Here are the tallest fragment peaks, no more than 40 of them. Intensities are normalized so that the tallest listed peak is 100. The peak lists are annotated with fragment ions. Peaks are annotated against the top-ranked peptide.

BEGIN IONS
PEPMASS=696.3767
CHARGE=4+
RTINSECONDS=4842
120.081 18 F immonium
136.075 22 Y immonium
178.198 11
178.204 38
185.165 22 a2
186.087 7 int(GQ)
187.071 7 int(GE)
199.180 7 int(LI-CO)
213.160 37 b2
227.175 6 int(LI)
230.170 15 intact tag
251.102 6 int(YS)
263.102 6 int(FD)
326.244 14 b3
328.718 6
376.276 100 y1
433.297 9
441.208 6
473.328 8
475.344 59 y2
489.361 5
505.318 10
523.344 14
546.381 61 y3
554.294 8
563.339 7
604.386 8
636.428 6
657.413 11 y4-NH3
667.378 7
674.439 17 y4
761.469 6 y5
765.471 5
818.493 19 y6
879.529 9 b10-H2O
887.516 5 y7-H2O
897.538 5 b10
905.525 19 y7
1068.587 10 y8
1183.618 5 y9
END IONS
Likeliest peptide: VLILGSGGLSIGQAGEFDYSGSQAVK(tmt) [very likely]
Bond coverage: 12 of 25; Organism: Mus musculus; Residues whose order the peaks leave open: V1-L2, L4-S10, I11-F17

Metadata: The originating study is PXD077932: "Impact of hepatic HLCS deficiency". The biological source of the sample is Mus musculus. The protein sample was treated with trypsin for digestion. Fragment spectra were generated by HCD and measured on Orbitrap Fusion Lumos.